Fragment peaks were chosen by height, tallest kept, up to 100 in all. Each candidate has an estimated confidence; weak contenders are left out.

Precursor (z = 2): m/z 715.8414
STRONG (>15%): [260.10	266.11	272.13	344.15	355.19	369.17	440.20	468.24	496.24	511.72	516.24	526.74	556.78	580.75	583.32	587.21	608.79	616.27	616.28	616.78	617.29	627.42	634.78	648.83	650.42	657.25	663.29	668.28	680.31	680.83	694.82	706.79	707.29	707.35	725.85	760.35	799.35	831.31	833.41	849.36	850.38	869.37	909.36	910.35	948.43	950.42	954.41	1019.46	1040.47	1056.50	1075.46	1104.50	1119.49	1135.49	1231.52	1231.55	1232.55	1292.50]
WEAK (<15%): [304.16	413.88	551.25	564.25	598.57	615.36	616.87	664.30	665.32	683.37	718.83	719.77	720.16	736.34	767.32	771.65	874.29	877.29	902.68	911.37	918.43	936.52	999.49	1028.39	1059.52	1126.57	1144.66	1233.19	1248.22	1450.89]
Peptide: AKPDAVWTEEER
ID confidence: 90%
Close rivals: n/a
Mods: none
Formula: C62H95N17O22
Mass error: -10.8 ppm
Share of listed intensity explained: 25%
Cleavages seen: 7 of 11
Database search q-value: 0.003
Neutral mass: 1429.668 Da
Peptide ends: one end was not made by the enzyme
Residues the ladder does not order: P3-D4, T8-E10, E11-R12
Matched peaks:
y_10^2 isotope	616.78
y_5	663.29
y_10^2	616.28
y_8	1019.46
y_6	849.36
y_7	948.43
y_10	1231.55
y_11^2	680.31
y_2	304.16

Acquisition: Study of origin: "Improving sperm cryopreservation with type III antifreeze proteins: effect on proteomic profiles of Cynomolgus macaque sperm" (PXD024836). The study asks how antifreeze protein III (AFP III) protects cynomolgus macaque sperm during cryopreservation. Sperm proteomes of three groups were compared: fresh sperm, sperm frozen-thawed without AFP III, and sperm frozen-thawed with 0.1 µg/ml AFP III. Experimental condition: organism: Macaca fascicularis; material: sperm. Proteins were subjected to digestion with trypsin. Tandem mass spectra were obtained on timsTOF Pro.